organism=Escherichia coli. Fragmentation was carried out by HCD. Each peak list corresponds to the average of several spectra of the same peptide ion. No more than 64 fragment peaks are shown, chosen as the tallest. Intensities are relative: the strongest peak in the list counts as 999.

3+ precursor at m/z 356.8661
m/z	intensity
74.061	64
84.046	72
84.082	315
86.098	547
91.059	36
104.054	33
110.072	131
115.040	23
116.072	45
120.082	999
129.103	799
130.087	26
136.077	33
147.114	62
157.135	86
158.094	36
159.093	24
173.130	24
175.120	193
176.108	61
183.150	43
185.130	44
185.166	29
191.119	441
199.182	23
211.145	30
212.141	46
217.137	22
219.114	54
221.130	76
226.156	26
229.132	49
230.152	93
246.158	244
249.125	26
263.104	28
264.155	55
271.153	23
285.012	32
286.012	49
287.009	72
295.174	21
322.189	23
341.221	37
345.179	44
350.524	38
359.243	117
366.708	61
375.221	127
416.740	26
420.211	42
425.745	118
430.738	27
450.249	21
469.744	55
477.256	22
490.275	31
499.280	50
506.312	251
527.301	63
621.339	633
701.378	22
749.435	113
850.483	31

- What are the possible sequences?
  AFTKDFLAR - secure

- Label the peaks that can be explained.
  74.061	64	T immonium
84.046	72	?
84.082	315	K-NH3 immonium
86.098	547	L/I immonium
91.059	36	?
104.054	33	?
110.072	131	?
115.040	23	?
116.072	45	?
120.082	999	F immonium
129.103	799	?
130.087	26	?
136.077	33	?
147.114	62	?
157.135	86	LA-CO internal
158.094	36	y1-NH3
159.093	24	?
173.130	24	?
175.120	193	y1
176.108	61	?
183.150	43	?
185.130	44	LA internal
185.166	29	?
191.119	441	a2
199.182	23	?
211.145	30	?
212.141	46	TK-H2O internal
217.137	22	?
219.114	54	b2
221.130	76	FT-CO internal
226.156	26	?
229.132	49	y2-NH3
230.152	93	TK internal
246.158	244	y2
249.125	26	FT internal
263.104	28	DF internal
264.155	55	?
271.153	23	?
285.012	32	?
286.012	49	?
287.009	72	?
295.174	21	?
322.189	23	?
341.221	37	?
345.179	44	TKD internal
350.524	38	?
359.243	117	y3
366.708	61	y6-NH3++
375.221	127	y6++
416.740	26	y7-H2O++
420.211	42	?
425.745	118	y7++
430.738	27	?
450.249	21	?
469.744	55	?
477.256	22	?
490.275	31	y8-H2O++
499.280	50	y8++
506.312	251	y4
527.301	63	?
621.339	633	y5
701.378	22	?
749.435	113	y6
850.483	31	y7

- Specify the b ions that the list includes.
  b2.